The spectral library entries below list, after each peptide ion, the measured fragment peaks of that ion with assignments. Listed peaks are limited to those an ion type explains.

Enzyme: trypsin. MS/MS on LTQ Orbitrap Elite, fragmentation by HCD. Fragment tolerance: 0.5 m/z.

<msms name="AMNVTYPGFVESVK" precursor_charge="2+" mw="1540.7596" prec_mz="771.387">
<msms>
<ion moz="136.04" intensity="77" assignment="Y immonium"/>
<ion moz="147.07" intensity="89" assignment="y1"/>
<ion moz="175.05" intensity="231" assignment="a2"/>
<ion moz="185.08" intensity="49" assignment="b2-H2O"/>
<ion moz="186.14" intensity="259" assignment="b2-NH3"/>
<ion moz="203.09" intensity="200" assignment="b2"/>
<ion moz="246.11" intensity="104" assignment="y2"/>
<ion moz="289.17" intensity="47" assignment="a3"/>
<ion moz="300.20" intensity="63" assignment="b3-NH3"/>
<ion moz="317.18" intensity="450" assignment="b3"/>
<ion moz="333.28" intensity="65" assignment="y3"/>
<ion moz="388.25" intensity="119" assignment="a4"/>
<ion moz="416.27" intensity="107" assignment="b4"/>
<ion moz="462.31" intensity="147" assignment="y4"/>
<ion moz="499.31" intensity="55" assignment="b5-H2O"/>
<ion moz="517.23" intensity="76" assignment="b5"/>
<ion moz="561.28" intensity="80" assignment="y5"/>
<ion moz="663.27" intensity="84" assignment="b6-NH3"/>
<ion moz="680.39" intensity="51" assignment="b6"/>
<ion moz="708.48" intensity="46" assignment="y6"/>
<ion moz="765.43" intensity="78" assignment="y7"/>
<ion moz="862.52" intensity="1000" assignment="y8"/>
<ion moz="863.53" intensity="320" assignment="y8 13C"/>
<ion moz="1025.57" intensity="405" assignment="y9"/>
<ion moz="1026.63" intensity="145" assignment="y9 13C"/>
<ion moz="1126.64" intensity="531" assignment="y10"/>
<ion moz="1127.61" intensity="313" assignment="y10 13C"/>
<ion moz="1225.87" intensity="88" assignment="y11"/>
<ion moz="1339.76" intensity="77" assignment="y12"/>
<ion moz="1340.73" intensity="51" assignment="y12 13C"/>
</msms>
</msms>
Confidence: secure

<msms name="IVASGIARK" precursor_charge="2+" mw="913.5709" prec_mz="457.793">
<msms>
<ion moz="129.08" intensity="110" assignment="y1-H2O"/>
<ion moz="147.08" intensity="125" assignment="y1"/>
<ion moz="185.21" intensity="737" assignment="a2"/>
<ion moz="213.16" intensity="360" assignment="b2"/>
<ion moz="284.19" intensity="82" assignment="b3"/>
<ion moz="351.90" intensity="242" assignment="y7(2+)"/>
<ion moz="357.28" intensity="108" assignment="y3-NH3"/>
<ion moz="371.27" intensity="32" assignment="b4"/>
<ion moz="374.22" intensity="68" assignment="y3"/>
<ion moz="401.34" intensity="178" assignment="y8(2+)"/>
<ion moz="448.82" intensity="128" assignment="prec-H2O(2+)"/>
<ion moz="487.38" intensity="55" assignment="y4"/>
<ion moz="544.41" intensity="108" assignment="y5"/>
<ion moz="545.35" intensity="35" assignment="y5 13C"/>
<ion moz="631.41" intensity="296" assignment="y6"/>
<ion moz="632.38" intensity="77" assignment="y6 13C"/>
<ion moz="684.47" intensity="44" assignment="y7-H2O"/>
<ion moz="702.46" intensity="1000" assignment="y7"/>
<ion moz="703.51" intensity="358" assignment="y7 13C"/>
<ion moz="801.60" intensity="146" assignment="y8"/>
<ion moz="802.55" intensity="40" assignment="y8 13C"/>
</msms>
</msms>
Confidence: secure

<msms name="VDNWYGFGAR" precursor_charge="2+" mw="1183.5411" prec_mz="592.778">
<msms>
<ion moz="136.14" intensity="62" assignment="Y immonium"/>
<ion moz="159.10" intensity="106" assignment="W immonium"/>
<ion moz="175.15" intensity="90" assignment="y1"/>
<ion moz="187.15" intensity="114" assignment="a2"/>
<ion moz="215.13" intensity="251" assignment="b2"/>
<ion moz="246.13" intensity="39" assignment="y2"/>
<ion moz="301.09" intensity="100" assignment="a3"/>
<ion moz="303.23" intensity="141" assignment="y3"/>
<ion moz="329.19" intensity="273" assignment="b3"/>
<ion moz="433.24" intensity="35" assignment="y4-NH3"/>
<ion moz="450.26" intensity="106" assignment="y4"/>
<ion moz="451.25" intensity="37" assignment="y4 13C"/>
<ion moz="487.31" intensity="129" assignment="a4"/>
<ion moz="490.31" intensity="85" assignment="y5-NH3"/>
<ion moz="498.18" intensity="41" assignment="b4-NH3"/>
<ion moz="507.32" intensity="854" assignment="y5"/>
<ion moz="508.37" intensity="218" assignment="y5 13C"/>
<ion moz="515.30" intensity="70" assignment="b4"/>
<ion moz="653.28" intensity="33" assignment="y6-NH3"/>
<ion moz="661.32" intensity="31" assignment="b5-NH3"/>
<ion moz="670.34" intensity="1000" assignment="y6"/>
<ion moz="671.35" intensity="323" assignment="y6 13C"/>
<ion moz="856.40" intensity="410" assignment="y7"/>
<ion moz="857.42" intensity="150" assignment="y7 13C"/>
<ion moz="953.47" intensity="46" assignment="y8-NH3"/>
<ion moz="954.43" intensity="34" assignment="y8-NH3 13C"/>
<ion moz="970.50" intensity="244" assignment="y8"/>
<ion moz="971.50" intensity="135" assignment="y8 13C"/>
<ion moz="1068.50" intensity="61" assignment="y9-NH3"/>
<ion moz="1069.55" intensity="51" assignment="y9-NH3 13C"/>
<ion moz="1085.49" intensity="256" assignment="y9"/>
<ion moz="1086.53" intensity="135" assignment="y9 13C"/>
</msms>
</msms>
Confidence: secure

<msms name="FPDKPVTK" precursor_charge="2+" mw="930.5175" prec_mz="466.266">
<msms>
<ion moz="129.09" intensity="133" assignment="y1-H2O"/>
<ion moz="147.11" intensity="91" assignment="y1"/>
<ion moz="217.17" intensity="59" assignment="a2"/>
<ion moz="230.14" intensity="24" assignment="y2-H2O"/>
<ion moz="245.10" intensity="28" assignment="b2"/>
<ion moz="248.17" intensity="61" assignment="y2"/>
<ion moz="360.14" intensity="25" assignment="b3"/>
<ion moz="383.90" intensity="89" assignment="y7-H2O(2+)"/>
<ion moz="392.86" intensity="1000" assignment="y7(2+)"/>
<ion moz="444.29" intensity="120" assignment="y4"/>
<ion moz="445.31" intensity="25" assignment="y4 13C"/>
<ion moz="457.45" intensity="68" assignment="prec-H2O(2+)"/>
<ion moz="488.25" intensity="27" assignment="b4"/>
<ion moz="572.44" intensity="76" assignment="y5"/>
<ion moz="573.48" intensity="22" assignment="y5 13C"/>
<ion moz="684.42" intensity="27" assignment="b6"/>
<ion moz="685.35" intensity="11" assignment="b6 13C"/>
<ion moz="687.40" intensity="159" assignment="y6"/>
<ion moz="688.36" intensity="56" assignment="y6 13C"/>
<ion moz="784.51" intensity="162" assignment="y7"/>
<ion moz="785.48" intensity="82" assignment="b7"/>
<ion moz="786.52" intensity="18" assignment="b7 13C"/>
</msms>
</msms>
Confidence: secure